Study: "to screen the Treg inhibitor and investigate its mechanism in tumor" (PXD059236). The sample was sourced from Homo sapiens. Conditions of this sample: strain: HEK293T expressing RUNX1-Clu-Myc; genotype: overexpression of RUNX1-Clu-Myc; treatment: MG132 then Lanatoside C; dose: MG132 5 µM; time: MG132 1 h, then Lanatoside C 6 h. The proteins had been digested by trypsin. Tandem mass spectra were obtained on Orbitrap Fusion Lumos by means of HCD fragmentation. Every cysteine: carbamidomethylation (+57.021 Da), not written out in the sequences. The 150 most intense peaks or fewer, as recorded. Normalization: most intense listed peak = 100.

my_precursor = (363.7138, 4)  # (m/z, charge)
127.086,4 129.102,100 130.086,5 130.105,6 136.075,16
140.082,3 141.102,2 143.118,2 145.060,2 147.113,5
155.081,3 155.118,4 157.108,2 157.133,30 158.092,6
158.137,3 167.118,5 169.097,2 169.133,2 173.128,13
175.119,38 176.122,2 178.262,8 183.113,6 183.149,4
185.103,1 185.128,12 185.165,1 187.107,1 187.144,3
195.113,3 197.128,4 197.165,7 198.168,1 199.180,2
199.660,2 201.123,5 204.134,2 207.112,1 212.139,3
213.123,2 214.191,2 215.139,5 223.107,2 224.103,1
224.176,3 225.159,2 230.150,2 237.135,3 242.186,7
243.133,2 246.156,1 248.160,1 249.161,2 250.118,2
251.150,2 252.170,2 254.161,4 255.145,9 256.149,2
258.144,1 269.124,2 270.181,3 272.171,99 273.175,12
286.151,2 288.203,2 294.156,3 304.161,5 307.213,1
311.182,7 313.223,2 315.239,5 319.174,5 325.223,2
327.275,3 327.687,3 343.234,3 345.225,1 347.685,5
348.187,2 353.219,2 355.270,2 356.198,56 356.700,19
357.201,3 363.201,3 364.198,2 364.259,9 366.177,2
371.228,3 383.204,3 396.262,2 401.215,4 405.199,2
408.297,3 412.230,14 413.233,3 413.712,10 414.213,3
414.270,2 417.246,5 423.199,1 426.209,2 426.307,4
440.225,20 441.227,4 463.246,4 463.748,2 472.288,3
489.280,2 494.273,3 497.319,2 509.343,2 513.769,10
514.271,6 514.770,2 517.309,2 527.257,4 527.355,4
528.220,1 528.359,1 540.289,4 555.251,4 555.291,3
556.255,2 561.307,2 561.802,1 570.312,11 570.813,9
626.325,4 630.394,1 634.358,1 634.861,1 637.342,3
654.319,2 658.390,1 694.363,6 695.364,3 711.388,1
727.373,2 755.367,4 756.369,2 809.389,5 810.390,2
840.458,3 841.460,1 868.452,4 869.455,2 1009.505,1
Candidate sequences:
1. AIKITVDGPREPR - very high
Modified residues: none
Molecular formula: C63H110N20O19
Mass error: +0.3 ppm
Share of listed intensity explained: 61%
Bond coverage: 10 of 12
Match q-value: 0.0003
Organism: Homo sapiens
Labelled peaks: 175.119 is y1 +R, 272.171 is y2 +P, 401.215 is y3 +E, 327.687 is y5++ +PR, 711.388 is y6 +G, 356.198 is y6++, 413.712 is y7++ +D, 463.246 is y8++ +V, 513.769 is y9++ +T, 570.312 is y10++ +I, 634.358 is y11++ +K, 185.128 is b2 +AI, 313.223 is b3 +K, 426.307 is b4 +I, 527.355 is b5 +T, 371.228 is b7++ +VD, 157.108 is y1-H2O, 158.092 is y1-NH3, 254.161 is y2-H2O, 255.145 is y2-NH3, 383.204 is y3-H2O, 540.289 is y4-NH3, 637.342 is y5-NH3, 319.174 is y5-NH3++, 694.363 is y6-NH3, 347.685 is y6-NH3++, 809.389 is y7-NH3, 405.199 is y7-NH3++, 1009.505 is y9-NH3, 561.307 is y10-H2O++, 167.118 is b2-H2O, 408.297 is b4-H2O, 509.343 is b5-H2O, 517.309 is b10-H2O++, 157.133 is a2, 127.086 is internal GP-CO, 155.081 is internal GP, 173.128 is internal TV-CO, 183.113 is internal TV-H2O, 187.144 is internal IT-CO, 197.128 is internal IT-H2O, 201.123 is internal TV, 214.191 is internal IK-CO, 215.139 is internal IT, 242.186 is internal IK, 286.151 is internal RE, 311.182 is internal GPR, 325.223 is internal KIT-H2O, 343.234 is internal KIT, 355.270 is internal IKI, 426.209 is internal DGPR, 440.225 is internal GPRE, 158.137 is a2 iso1, 176.122 is y1 iso1, 256.149 is y2-NH3 iso1, 273.175 is y2 iso1, 348.187 is y6-NH3++ iso1, 356.700 is y6++ iso1, 357.201 is y6++ iso2, 414.213 is y7++ iso1, 441.227 is internal GPRE iso1, 463.748 is y8++ iso1, 514.271 is y9++ iso1, 514.770 is y9++ iso2, 528.359 is b5 iso1, 570.813 is y10++ iso1, 634.861 is y11++ iso1, 695.364 is y6-NH3 iso1, 810.390 is y7-NH3 iso1